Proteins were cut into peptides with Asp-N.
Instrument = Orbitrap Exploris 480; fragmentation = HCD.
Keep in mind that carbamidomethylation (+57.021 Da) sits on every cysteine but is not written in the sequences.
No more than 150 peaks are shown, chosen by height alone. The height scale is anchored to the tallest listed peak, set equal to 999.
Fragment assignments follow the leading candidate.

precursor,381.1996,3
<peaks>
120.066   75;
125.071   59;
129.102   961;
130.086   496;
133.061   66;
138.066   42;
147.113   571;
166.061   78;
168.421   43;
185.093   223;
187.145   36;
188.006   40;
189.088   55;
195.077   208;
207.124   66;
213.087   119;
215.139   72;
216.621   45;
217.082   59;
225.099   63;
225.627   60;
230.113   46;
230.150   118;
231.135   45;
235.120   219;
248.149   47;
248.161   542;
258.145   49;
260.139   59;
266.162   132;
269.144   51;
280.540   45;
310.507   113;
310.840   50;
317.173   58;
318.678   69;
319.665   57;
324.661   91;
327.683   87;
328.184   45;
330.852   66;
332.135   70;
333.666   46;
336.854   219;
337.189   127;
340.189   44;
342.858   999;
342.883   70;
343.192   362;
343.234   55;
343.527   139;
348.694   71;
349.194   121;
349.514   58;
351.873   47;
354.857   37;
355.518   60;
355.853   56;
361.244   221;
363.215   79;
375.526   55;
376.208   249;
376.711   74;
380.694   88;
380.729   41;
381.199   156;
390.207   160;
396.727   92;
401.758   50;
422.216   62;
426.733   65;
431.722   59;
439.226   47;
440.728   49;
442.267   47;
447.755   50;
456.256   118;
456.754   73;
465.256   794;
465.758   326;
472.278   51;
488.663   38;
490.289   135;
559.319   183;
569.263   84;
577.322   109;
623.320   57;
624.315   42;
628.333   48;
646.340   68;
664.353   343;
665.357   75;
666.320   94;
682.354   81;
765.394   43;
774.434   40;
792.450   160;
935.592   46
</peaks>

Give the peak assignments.
  147.113 y1+
  248.161 y2+
  361.244 y3+
  490.289 y4+
  577.322 y5+
  664.353 y6+
  792.450 y7+
  396.727 y7++
  465.256 y8++
  310.507 y8+++
  342.858 y9+++
  213.087 b2+
  129.102 y1-H2O+
  130.086 y1-NH3+
  230.150 y2-H2O+
  231.135 y2-NH3+
  343.234 y3-H2O+
  472.278 y4-H2O+
  646.340 y6-H2O+
  774.434 y7-H2O+
  456.256 y8-H2O++
  195.077 b2-H2O+
  332.135 b3-H2O+
  185.093 a2+
  375.526 parent-NH3+++
  381.199 parent+++
  187.145 IT-CO internal
  189.088 SE-CO internal
  207.124 PH-CO internal
  215.139 IT internal
  217.082 SE internal
  235.120 PH internal
  266.162 HK internal
  363.215 PHK internal
  666.320 PHKSSE internal
  310.840 y8+++ M+1
  343.192 y9+++ M+1
  343.527 y9+++ M+2
  456.754 y8-H2O++ M+1
  465.758 y8++ M+1
  665.357 y6+ M+1

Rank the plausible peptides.
DPHKSSEITK
Conf.: 99%